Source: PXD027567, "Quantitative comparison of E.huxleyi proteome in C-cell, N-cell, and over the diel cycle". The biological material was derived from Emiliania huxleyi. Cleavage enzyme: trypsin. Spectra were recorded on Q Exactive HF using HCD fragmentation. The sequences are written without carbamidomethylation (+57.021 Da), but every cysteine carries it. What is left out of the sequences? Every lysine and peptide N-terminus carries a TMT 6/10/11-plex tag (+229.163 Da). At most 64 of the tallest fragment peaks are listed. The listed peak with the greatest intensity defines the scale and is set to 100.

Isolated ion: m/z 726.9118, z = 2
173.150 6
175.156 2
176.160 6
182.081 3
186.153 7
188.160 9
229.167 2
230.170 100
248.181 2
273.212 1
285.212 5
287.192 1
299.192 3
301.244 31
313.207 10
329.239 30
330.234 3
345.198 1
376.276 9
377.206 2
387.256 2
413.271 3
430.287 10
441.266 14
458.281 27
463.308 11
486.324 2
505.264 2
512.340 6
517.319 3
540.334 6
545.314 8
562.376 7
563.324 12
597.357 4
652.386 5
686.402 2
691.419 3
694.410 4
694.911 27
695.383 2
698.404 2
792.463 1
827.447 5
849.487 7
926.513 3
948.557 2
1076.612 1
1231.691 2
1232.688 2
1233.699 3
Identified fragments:
y(1) 376.276
y(2) 463.308
y(3) 562.376
y(4) 691.419
y(5) 792.463
y(6) 849.487
y(7) 948.557
y(8) 1076.612
b(1) 377.206
b(2) 505.264
b(2)-CH4SO 441.266
b(3)-CH4SO 540.334
b(4)-CH4SO 597.357
b(5)-CH4SO 698.404
b(6)-CH4SO 827.447
b(7)-CH4SO 926.513
prec-CH4SO²⁺ 694.911
tag ion 230.170
Possible identities:
1) M(ox)QVGTEVSK | highly likely, 90%
Modified residues: oxidation on M1
Formula: C56[13C]8H111N13[15N]2O20S
Monoisotopic mass: 1451.8060 Da
Error: +2.1 ppm
Backbone bonds with an ion: 8 of 8
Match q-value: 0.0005